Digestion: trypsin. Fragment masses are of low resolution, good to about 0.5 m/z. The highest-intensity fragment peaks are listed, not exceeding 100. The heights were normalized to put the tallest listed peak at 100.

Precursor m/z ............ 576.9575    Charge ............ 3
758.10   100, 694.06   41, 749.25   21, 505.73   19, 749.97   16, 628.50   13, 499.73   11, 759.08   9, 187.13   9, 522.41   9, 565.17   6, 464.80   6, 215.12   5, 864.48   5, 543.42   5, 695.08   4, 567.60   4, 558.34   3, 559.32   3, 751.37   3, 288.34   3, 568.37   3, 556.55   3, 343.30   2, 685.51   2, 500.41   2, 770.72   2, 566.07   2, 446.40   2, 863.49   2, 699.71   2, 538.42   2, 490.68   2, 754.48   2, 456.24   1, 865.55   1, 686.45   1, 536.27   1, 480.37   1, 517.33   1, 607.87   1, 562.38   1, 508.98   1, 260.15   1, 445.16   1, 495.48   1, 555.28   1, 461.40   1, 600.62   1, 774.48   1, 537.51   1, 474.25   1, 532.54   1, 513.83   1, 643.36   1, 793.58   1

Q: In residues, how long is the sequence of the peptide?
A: The peptide has 15 residues.

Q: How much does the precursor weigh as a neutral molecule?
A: 1727.851 Da, obtained as 3 × (m/z − 1.00728).

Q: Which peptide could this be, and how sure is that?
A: TLQMVIDNHDTSLNK
Chance of being right: 99%

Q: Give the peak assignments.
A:
* 187.13 = a2
* 215.12 = b2
* 343.30 = b3
* 464.80 = y8++
* 499.73 = y13-H2O+++
* 505.73 = y13+++
* 522.41 = y9++
* 543.42 = y14+++
* 628.50 = y11++
* 694.06 = y12++
* 749.25 = y13-H2O++ or y13-NH3++
* 758.10 = y13++

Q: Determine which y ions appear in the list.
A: y8, y9, y11, y12, y13 and y14.

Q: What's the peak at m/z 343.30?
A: m/z 343.30 represents b3, namely the first 3 residues (TLQ), charge 1+.